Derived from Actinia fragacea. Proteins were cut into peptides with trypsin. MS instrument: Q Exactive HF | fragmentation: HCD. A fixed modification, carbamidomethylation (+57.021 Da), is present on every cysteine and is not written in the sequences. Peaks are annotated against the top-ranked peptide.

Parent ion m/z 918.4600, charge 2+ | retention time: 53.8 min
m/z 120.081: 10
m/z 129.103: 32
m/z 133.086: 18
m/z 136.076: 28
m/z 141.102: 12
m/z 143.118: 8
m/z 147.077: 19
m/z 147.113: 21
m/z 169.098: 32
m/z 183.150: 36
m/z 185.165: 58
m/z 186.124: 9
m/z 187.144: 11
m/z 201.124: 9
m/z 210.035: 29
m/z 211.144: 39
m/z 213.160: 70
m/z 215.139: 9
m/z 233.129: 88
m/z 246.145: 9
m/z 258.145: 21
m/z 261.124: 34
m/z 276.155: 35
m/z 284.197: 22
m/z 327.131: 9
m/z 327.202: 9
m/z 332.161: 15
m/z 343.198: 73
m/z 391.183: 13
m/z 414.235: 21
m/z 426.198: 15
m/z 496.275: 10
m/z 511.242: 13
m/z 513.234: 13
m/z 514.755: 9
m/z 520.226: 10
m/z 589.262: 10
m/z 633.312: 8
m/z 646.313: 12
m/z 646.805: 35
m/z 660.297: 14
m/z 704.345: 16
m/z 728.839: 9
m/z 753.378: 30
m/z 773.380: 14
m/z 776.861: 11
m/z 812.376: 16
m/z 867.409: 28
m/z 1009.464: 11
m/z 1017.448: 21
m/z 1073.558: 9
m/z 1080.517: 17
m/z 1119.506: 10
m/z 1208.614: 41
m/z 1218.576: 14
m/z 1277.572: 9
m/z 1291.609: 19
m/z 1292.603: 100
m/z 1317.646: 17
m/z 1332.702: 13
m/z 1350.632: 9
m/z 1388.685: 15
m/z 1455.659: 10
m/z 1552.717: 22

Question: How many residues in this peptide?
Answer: The peptide has 16 residues.

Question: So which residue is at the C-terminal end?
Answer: It is lysine (K).

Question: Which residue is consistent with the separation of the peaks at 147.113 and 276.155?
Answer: The gap amounts to 129.042; the matching residue is glutamate (E) at residue mass 129.043.

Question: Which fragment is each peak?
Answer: 147.113 y1 | 276.155 y2 | 391.183 y3 | 520.226 y4 | 633.312 y5 | 704.345 y6 | 867.409 y7 | 1080.517 y9 | 1292.603 y11 | 646.805 y11++ | 1455.659 y12 | 1552.717 y13 | 776.861 y13++ | 812.376 y14++ | 213.160 b2 | 284.197 b3 | 129.103 y1-H2O | 258.145 y2-H2O | 185.165 a2 | 327.131 internal-PDN | 332.161 internal-APY | 426.198 internal-PDNV | 589.262 internal-PDNVY | 660.297 internal-PDNVYA | 136.076 Y immonium

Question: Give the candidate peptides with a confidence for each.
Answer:
  IVAPYPDNVYAIEDEK	0.99